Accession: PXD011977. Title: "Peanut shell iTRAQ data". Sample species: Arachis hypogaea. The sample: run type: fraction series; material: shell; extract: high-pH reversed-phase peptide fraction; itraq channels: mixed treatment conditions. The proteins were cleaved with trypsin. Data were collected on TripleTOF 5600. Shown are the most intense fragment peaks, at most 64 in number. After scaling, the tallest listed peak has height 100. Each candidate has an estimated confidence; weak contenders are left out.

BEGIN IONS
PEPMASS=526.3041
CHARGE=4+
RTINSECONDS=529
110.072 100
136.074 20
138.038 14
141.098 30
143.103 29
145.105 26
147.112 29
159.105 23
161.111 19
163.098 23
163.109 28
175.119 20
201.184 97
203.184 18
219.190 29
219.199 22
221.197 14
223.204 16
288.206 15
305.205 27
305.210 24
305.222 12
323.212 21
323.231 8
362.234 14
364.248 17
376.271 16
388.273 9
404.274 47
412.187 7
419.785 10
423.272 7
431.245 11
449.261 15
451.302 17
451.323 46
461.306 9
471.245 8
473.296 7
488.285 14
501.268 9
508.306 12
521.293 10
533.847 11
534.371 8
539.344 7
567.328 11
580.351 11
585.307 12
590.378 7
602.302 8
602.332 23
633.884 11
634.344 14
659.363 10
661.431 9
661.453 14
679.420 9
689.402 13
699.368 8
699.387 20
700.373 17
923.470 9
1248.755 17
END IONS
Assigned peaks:
y1 175.119
y2 288.206
y4 488.285
y5 602.332
y6 699.387
y8 923.470
b2^2 419.785
b4^2 533.847
b5^2 590.378
b6^2 633.884
y4-NH3 471.245
y5-NH3 585.307
b6-H2O 1248.755
internal PNAE 412.187
internal K(+304.21)VE 661.431
imm. H 110.072
tag ion 305.210
Candidate: (+304.21)-TK(+304.21)VELSHPNAELR 0.99
Mods: an iTRAQ 8-plex tag on the N-terminus and an iTRAQ 8-plex tag on K2
Calculated monoisotopic mass: 2101.2105 Da
Intensity explained: 26%
Backbone bonds with an ion: 9 of 12
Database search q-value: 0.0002